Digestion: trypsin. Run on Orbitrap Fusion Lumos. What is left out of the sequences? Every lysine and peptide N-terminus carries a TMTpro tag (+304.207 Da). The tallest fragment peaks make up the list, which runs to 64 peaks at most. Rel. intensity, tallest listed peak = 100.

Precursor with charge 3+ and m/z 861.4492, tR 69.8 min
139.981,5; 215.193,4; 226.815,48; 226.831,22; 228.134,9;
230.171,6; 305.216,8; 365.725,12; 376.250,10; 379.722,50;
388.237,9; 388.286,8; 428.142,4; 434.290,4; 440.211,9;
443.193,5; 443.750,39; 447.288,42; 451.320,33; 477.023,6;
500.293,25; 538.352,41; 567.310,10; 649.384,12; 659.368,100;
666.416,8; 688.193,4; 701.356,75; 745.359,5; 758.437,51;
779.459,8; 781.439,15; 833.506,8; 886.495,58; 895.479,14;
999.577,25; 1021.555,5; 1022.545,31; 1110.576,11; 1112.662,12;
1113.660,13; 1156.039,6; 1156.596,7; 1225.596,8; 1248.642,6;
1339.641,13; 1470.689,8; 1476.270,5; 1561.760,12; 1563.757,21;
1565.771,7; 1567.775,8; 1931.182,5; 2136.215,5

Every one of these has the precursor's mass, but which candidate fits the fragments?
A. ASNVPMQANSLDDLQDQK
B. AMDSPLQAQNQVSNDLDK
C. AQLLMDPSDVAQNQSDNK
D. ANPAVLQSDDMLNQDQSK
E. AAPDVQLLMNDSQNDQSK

AAPDVQLLMNDSQNDQSK, candidate E.

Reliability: 99%
Annotated peaks: 228.134 = internal VQ; 305.216 = whole tag; 376.250 = b1; 434.290 = y1-NH3; 440.211 = internal PDVQ; 447.288 = b2; 451.320 = y1; 538.352 = y2; 649.384 = y3-NH3; 659.368 = b4; 666.416 = y3; 758.437 = b5; 781.439 = y4; 886.495 = b6; 895.479 = y5; 999.577 = b7; 1110.576 = y7; 1112.662 = b8; 1113.660 = b8 isotope; 1225.596 = y8; 1339.641 = y9; 1470.689 = y10